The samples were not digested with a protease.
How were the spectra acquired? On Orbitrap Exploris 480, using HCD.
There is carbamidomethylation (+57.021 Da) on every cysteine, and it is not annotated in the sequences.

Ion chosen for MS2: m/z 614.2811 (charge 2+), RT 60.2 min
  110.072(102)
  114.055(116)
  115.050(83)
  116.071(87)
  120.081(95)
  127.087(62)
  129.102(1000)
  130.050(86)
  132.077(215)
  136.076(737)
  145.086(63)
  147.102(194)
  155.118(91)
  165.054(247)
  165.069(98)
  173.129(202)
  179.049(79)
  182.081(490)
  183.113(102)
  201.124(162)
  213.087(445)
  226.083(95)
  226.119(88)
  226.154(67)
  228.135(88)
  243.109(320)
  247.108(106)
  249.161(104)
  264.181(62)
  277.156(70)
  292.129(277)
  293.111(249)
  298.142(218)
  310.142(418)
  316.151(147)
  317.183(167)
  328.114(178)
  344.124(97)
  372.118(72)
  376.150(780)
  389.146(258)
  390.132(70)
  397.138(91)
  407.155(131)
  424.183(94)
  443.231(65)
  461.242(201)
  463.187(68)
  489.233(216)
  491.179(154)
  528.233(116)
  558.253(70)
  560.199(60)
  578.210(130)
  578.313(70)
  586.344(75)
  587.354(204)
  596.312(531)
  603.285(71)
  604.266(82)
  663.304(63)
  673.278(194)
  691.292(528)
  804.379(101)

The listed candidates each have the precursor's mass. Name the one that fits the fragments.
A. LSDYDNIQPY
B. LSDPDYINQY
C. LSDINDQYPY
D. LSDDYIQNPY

Pick B, LSDPDYINQY. Matched b and y ion counts: 3 for A, 8 for B, 3 for C and 3 for D.

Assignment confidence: 0.99
Ion assignments:
136.076 immonium Y
173.129 a2
182.081 y1
183.113 b2-H2O
201.124 b2
292.129 y2-H2O
293.111 y2-NH3
298.142 b3-H2O
310.142 y2
316.151 b3
328.114 DPD internal
376.150 PDY internal
407.155 y3-NH3
424.183 y3
489.233 PDYI internal
491.179 DPDY internal
528.233 b5
663.304 a6
673.278 b6-H2O
691.292 b6
804.379 b7